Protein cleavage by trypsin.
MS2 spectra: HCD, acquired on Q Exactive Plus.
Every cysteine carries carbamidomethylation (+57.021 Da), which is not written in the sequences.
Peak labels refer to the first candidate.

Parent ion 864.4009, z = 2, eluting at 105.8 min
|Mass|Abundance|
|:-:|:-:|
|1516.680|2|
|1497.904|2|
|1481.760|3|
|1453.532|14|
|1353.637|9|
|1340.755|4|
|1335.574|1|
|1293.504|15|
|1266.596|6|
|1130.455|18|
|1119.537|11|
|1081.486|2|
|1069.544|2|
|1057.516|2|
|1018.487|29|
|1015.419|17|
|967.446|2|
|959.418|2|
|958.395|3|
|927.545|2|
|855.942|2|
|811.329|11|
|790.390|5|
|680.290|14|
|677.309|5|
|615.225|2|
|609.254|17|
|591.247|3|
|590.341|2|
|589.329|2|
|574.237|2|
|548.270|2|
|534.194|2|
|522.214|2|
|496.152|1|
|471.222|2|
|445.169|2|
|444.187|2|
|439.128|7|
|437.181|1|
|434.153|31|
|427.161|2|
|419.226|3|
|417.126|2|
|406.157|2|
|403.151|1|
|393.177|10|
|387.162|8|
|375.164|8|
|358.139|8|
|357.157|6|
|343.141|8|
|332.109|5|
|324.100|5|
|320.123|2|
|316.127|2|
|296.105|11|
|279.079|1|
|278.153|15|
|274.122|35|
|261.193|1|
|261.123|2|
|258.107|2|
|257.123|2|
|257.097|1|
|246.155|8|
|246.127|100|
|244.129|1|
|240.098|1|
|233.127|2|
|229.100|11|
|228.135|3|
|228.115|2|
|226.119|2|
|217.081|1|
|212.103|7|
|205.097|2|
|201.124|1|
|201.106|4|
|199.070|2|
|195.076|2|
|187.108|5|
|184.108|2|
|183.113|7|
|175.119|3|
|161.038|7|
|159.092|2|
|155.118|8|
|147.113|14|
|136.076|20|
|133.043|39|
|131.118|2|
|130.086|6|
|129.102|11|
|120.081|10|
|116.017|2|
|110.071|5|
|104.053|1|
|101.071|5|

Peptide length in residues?
The peptide is 16 residues long.

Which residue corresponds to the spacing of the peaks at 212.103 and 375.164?
The interval measures 163.061 and matches tyrosine (Y), residue mass 163.063.

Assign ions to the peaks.
147.113	y1
419.226	y5
548.270	y6
677.309	y7
790.390	y8
1018.487	y10
1119.537	y11
1266.596	y12
1353.637	y13
1516.680	y14
212.103	b2
375.164	b3
129.102	y1-H2O
130.086	y1-NH3
195.076	b2-NH3
357.157	b3-H2O
358.139	b3-NH3
444.187	b4-H2O
445.169	b4-NH3
591.247	b5-H2O
184.108	a2
240.098	EGA-H2O internal
258.107	EGA internal
104.053	M immonium
120.081	F immonium
136.076	Y immonium

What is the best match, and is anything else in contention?
NPYSFTPMLEEGAGSK (confidence 99%)

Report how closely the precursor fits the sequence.
The calculated value is m/z 864.4009, and the resulting error is 0.0 ppm.

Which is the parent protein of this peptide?
Pyridine nucleotide-disulfide oxidoreductase domain-containing protein 2 (PYROXD2, Q8N2H3), residues 115 to 130.

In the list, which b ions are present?
b2 and b3.

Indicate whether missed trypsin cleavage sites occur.
Count: 0.